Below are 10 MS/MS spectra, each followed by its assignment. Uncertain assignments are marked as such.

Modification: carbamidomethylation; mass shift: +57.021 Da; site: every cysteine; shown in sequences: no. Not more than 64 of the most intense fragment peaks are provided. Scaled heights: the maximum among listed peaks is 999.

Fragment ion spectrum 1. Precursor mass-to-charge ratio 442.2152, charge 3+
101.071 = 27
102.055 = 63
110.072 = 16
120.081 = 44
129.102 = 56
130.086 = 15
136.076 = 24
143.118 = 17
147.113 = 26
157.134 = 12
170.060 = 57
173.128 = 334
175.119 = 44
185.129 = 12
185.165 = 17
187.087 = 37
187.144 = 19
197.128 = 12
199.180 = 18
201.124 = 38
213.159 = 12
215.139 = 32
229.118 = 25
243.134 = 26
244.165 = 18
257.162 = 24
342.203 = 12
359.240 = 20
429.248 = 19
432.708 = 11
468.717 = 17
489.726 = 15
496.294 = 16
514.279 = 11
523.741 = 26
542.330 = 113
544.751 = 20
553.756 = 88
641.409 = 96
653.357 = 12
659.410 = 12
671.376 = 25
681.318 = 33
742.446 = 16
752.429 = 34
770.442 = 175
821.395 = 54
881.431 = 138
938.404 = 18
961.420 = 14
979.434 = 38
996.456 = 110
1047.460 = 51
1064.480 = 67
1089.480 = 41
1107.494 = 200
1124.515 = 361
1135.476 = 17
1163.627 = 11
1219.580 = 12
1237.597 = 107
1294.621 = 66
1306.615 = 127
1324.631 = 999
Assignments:
y1 175.12
y3 359.24
y4 496.29
y8 996.46
y9 1124.52
y10 1237.60
b2 201.12
y8-NH3 979.43
y8-H2O++ 489.73
y9-NH3 1107.49
y9-H2O++ 553.76
y10-H2O 1219.58
a2 173.13
precursor 1324.63
imm. Q 101.07
imm. H 110.07
imm. Y 136.08
Best match: SIQDAYIHAIR and a calcium ion in place of two protons (+37.947 Da), position not fixed by the fragments
Probability correct: 90%

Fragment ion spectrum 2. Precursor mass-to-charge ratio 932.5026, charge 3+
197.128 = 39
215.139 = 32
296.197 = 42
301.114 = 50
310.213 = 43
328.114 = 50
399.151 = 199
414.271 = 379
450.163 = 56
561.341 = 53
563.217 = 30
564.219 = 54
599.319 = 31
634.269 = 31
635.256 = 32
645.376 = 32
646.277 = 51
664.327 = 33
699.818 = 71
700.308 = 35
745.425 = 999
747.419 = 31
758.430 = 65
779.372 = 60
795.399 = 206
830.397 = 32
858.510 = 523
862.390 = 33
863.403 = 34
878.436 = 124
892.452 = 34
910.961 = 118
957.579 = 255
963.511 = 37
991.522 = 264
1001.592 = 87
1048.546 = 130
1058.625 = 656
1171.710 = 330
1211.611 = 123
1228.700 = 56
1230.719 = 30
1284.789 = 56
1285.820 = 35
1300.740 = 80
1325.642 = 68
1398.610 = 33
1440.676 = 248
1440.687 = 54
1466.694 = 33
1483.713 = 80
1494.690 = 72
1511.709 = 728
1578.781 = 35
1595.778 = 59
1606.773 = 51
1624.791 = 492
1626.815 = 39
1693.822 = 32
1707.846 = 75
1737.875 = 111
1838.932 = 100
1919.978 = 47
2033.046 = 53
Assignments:
y4 414.27
y5 561.34
y7 745.43
y8 858.51
y9 957.58
y10 1058.63
y11 1171.71
y12 1284.79
b7 795.40
b8 892.45
b9 991.52
b10 1048.55
b11 1211.61
b12 1325.64
b13 1440.68
b14 1511.71
b15 1624.79
b16 1737.88
b17 1838.93
b14-NH3 1494.69
b15-H2O 1606.77
b17-H2O++ 910.96
b18-H2O 1919.98
a14 1483.71
internal PV 197.13
internal IT 215.14
internal NDA 301.11
internal VLP 310.21
internal GYND 450.16
internal PSFPGI 599.32
Best match: ILRED(-18.01)GEPVGYNDALITVLPSFPGIK
Probability correct: 70%
Runners-up: ILRE(-18.01)DGEPVGYNDALITVLPSFPGIK (confidence 10%); ILREDGE(-18.01)PVGYNDALITVLPSFPGIK (confidence 10%)
These differ only in where the modification sits.

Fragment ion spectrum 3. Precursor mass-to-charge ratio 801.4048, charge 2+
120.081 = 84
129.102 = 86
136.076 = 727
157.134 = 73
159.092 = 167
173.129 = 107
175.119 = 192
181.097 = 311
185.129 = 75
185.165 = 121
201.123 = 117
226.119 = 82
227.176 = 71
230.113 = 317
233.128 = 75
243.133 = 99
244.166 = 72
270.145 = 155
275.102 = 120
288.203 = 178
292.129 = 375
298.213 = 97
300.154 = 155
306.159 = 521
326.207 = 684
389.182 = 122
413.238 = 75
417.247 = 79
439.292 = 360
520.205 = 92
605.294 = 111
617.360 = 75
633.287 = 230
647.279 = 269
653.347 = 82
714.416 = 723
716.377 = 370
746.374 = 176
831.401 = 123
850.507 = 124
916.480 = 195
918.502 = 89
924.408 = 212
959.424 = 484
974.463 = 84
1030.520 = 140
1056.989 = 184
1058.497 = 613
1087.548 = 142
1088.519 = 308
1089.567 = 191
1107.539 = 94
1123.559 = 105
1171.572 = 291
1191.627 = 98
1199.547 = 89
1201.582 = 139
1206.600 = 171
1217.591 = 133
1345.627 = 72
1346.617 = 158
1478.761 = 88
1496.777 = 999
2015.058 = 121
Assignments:
y1 175.12
y6 716.38
y7 831.40
y8 974.46
y10 1201.58
b2 201.12
b3-H2O 270.15
a2 173.13
Best match: LSSLLNE(+14.02)DPAIMER
Probability correct: 40%
Runners-up: none of these (confidence 60%)

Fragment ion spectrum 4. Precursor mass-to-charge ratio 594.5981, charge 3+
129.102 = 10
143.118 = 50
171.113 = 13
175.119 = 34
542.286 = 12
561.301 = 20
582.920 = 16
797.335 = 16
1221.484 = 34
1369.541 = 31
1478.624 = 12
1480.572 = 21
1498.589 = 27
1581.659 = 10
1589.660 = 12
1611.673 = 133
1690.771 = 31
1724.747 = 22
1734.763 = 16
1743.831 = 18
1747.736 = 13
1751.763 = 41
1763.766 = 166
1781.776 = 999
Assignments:
y1 175.12
y4 561.30
y12 1498.59
y13 1611.67
y14 1724.75
b2 171.11
b11 1221.48
b13 1478.62
y12-H2O 1480.57
y13-H2O++ 797.34
b14-H2O 1589.66
a2 143.12
precursor 1781.78
Best match: GILEAHLSSCDEKER with a calcium ion in place of two protons (+37.947 Da); the site is not settled
Probability correct: 40%
Runners-up: none of these (confidence 60%)

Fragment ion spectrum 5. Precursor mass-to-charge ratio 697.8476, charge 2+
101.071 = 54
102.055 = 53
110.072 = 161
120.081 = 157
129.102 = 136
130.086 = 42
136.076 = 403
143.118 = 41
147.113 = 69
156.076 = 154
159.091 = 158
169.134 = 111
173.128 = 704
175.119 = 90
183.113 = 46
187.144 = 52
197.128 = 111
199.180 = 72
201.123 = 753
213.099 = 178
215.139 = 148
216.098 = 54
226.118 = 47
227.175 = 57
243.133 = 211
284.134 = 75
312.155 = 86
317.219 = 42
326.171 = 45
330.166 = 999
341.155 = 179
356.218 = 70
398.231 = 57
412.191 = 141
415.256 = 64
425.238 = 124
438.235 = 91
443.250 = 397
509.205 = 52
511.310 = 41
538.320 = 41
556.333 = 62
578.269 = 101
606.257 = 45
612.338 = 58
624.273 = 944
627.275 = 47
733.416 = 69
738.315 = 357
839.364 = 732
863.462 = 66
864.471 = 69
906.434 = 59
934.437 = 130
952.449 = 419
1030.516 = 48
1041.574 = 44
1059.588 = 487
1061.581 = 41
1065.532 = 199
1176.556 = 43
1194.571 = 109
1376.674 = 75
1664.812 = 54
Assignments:
y1 156.08
y2 213.10
y3 284.13
y4 341.16
y5 412.19
y7 624.27
y8 738.32
y9 839.36
y10 952.45
y11 1065.53
y12 1194.57
b2 201.12
b3 330.17
b4 443.25
b5 556.33
y6-H2O 509.21
y7-H2O 606.26
y10-H2O 934.44
y12-H2O 1176.56
b2-H2O 183.11
b3-H2O 312.16
b4-H2O 425.24
b5-H2O 538.32
a2 173.13
a4 415.26
internal LT-CO 187.14
internal LT-H2O 197.13
internal LL-CO 199.18
internal LT 215.14
internal TN 216.10
internal LL 227.18
internal LE 243.13
internal LEL 356.22
imm. E 102.06
imm. H 110.07
Best match: SLELLTNPS(+27.99)AGAGH
Probability correct: 90%

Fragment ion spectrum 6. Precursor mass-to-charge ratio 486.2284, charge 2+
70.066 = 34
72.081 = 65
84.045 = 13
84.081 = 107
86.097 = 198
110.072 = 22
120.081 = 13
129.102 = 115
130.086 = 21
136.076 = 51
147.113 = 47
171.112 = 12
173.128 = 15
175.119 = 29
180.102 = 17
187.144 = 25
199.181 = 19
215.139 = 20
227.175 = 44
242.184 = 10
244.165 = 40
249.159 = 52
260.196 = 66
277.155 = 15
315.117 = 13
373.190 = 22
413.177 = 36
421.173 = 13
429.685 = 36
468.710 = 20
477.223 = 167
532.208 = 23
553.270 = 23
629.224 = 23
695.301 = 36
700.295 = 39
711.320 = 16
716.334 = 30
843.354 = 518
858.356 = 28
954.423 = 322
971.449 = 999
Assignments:
y1 147.11
y2 244.17
y6 695.30
y7 858.36
y7++ 429.69
b2 277.16
b5 629.22
y1-H2O 129.10
y1-NH3 130.09
y7-NH3++ 421.17
a2 249.16
precursor-H2O++ 477.22
precursor 971.45
imm. P 70.07
imm. V 72.08
imm. K-NH3 84.08
imm. L/I 86.10
imm. Y 136.08
Best match: IYAENVPK and a calcium ion in place of two protons (+37.947 Da), position not fixed by the fragments
Probability correct: 75%
Runners-up: none of these (confidence 25%)

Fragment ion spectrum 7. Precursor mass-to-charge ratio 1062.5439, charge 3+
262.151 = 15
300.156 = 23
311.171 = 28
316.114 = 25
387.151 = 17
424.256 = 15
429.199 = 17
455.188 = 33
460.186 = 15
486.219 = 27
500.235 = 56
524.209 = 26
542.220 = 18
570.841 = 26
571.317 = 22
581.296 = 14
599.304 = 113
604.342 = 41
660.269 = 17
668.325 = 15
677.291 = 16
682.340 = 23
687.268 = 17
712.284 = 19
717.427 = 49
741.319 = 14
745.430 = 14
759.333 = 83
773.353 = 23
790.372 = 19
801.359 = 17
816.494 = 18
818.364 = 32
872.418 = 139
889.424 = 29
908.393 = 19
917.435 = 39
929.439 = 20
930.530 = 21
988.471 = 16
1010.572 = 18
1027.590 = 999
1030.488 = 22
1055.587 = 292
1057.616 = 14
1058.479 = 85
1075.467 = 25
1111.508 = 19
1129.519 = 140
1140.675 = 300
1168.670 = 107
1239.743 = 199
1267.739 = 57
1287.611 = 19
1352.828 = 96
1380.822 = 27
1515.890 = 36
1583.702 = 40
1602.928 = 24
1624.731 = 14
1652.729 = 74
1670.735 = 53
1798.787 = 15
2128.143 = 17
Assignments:
y2 262.15
y6 604.34
y7 717.43
y8 816.49
y9 930.53
y10 1027.59
y11 1140.68
y11++ 570.84
y12 1239.74
y13 1352.83
y14 1515.89
y15 1602.93
y20 2128.14
b3 300.16
b4 429.20
b5 500.24
b6 599.30
b7 759.33
b8 872.42
b9 929.44
b10 1058.48
b11 1129.52
b15 1583.70
b16 1670.74
y10-NH3 1010.57
b6-H2O 581.30
b7-H2O 741.32
b11-H2O 1111.51
b16-H2O 1652.73
a10 1030.49
internal PNV 311.17
internal ADE 316.11
internal ADEA 387.15
internal VIPN 424.26
internal PS(+27.99)NQ 455.19
internal EAVC 460.19
internal PS(+27.99)NQS 542.22
Best match: LADEAVCIGEAPS(+27.99)NQSYLVIPNVLSAAISR
Probability correct: 85%
Runners-up: none of these (confidence 15%)

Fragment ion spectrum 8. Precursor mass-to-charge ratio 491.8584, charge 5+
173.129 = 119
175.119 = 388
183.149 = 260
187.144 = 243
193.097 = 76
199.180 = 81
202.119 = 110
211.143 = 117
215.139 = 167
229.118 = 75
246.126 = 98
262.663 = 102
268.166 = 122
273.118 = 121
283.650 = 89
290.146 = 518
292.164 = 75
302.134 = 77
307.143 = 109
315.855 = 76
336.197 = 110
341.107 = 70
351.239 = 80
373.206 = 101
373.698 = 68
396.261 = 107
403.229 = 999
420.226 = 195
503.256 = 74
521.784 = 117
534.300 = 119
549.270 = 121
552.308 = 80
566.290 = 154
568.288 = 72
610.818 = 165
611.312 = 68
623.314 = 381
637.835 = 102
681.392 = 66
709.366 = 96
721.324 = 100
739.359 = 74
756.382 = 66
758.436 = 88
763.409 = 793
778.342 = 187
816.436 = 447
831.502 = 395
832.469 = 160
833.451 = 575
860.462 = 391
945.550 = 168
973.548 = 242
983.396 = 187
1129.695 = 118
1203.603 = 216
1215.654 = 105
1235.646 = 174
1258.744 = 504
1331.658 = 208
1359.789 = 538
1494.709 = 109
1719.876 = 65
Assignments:
y1 175.12
y2 290.15
y3 403.23
y3++ 202.12
y4 566.29
y4++ 283.65
y5 623.31
y7 833.45
b4 396.26
b7 763.41
b8 860.46
b9 973.55
b11 1203.60
b12 1331.66
b13 1494.71
b15 1719.88
y2-NH3 273.12
y4-NH3 549.27
y10-NH3 1235.65
b7-H2O++ 373.21
b7-NH3++ 373.70
a8 832.47
a9 945.55
internal PL-CO 183.15
internal PL 211.14
internal IS(+27.99) 229.12
internal GPL 268.17
internal YK 292.16
internal QYK 420.23
Best match: KGPLHETPIS(+27.99)DQYKPLGYLDR
Probability correct: 85%
Runners-up: none of these (confidence 15%)

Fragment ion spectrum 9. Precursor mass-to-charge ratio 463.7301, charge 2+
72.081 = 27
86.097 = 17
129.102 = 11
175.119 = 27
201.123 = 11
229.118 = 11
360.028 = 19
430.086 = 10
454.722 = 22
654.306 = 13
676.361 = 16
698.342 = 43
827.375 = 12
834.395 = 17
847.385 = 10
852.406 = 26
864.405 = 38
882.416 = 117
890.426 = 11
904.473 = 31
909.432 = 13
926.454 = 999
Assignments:
y1 175.12
y6 698.34
y7 827.38
b2 229.12
a2 201.12
precursor-H2O++ 454.72
precursor 926.45
imm. V 72.08
imm. L/I 86.10
Best match: VELSETAR with a sodium ion in place of a proton (+21.982 Da); the site is not settled
Probability correct: 40%
Runners-up: none of these (confidence 60%)

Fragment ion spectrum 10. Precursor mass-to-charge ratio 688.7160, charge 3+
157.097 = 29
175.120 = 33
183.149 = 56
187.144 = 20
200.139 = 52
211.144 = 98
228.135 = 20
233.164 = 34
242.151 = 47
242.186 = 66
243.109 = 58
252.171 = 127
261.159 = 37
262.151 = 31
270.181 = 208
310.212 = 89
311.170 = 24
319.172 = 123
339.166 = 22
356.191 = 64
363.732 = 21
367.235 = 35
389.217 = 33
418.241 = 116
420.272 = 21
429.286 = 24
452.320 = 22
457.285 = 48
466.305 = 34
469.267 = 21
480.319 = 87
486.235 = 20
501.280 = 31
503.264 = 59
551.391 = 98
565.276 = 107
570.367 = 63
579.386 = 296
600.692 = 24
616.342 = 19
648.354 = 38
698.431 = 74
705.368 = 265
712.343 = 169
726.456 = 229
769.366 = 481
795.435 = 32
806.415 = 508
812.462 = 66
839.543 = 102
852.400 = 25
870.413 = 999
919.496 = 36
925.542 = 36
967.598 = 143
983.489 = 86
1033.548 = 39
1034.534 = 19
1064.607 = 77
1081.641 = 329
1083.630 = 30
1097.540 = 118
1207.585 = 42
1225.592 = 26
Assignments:
y1 175.12
y2 262.15
y3 319.17
y4 418.24
y5 565.28
y6 712.34
y7 769.37
y8 870.41
y9 983.49
y10 1097.54
y11 1225.59
b1 157.10
b2 270.18
b3 367.24
b4 480.32
b5 579.39
b6 726.46
b6++ 363.73
b7 839.54
b7++ 420.27
b8 967.60
b9 1081.64
y5-CH4SO 501.28
y7-CH4SO 705.37
y8-CH4SO 806.42
y8-H2O 852.40
y9-CH4SO 919.50
y10-CH4SO 1033.55
y11-H2O 1207.59
b2-H2O 252.17
b9-NH3 1064.61
a2 242.19
a4 452.32
a5 551.39
internal IP-CO 183.15
internal NI-CO 200.14
internal IP 211.14
internal NI 228.14
internal FL-CO 233.16
internal LQ 242.15
internal QN 243.11
internal FL 261.16
internal PLV 310.21
internal LQN 356.19
internal FLQ 389.22
internal FLQN 503.26
internal PLVFL 570.37
Best match: (+27.99)-KIPLVFLQNITGFM(+15.99)VGSR
Probability correct: 90%

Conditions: Sample organism: Arabidopsis thaliana. Proximity labeling (TurboID) was used to identify proteins near the glutaredoxin-like protein ROXY9/CEPD in Arabidopsis roots, to understand how CEPDs activate nitrogen starvation response genes through TGA1/TGA4 transcription factors. Roots from UBQ10:HA2-TurboID-ROXY9 lines (cepd quadruple mutant background) and a UBQ10:HA2-TurboID control line, grown under full-nutrition or full-to-low nitrogen transfer regimes, were biotin-labeled in 4 independent experiments. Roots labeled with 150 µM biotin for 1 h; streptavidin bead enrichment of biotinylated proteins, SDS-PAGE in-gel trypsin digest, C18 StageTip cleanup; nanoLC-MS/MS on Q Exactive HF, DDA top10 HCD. The protease here was trypsin. The mass spectrometer was Q Exactive HF. These are deconvoluted peaks, so an ion of higher charge, the precursor included, can appear at its 1+ m/z.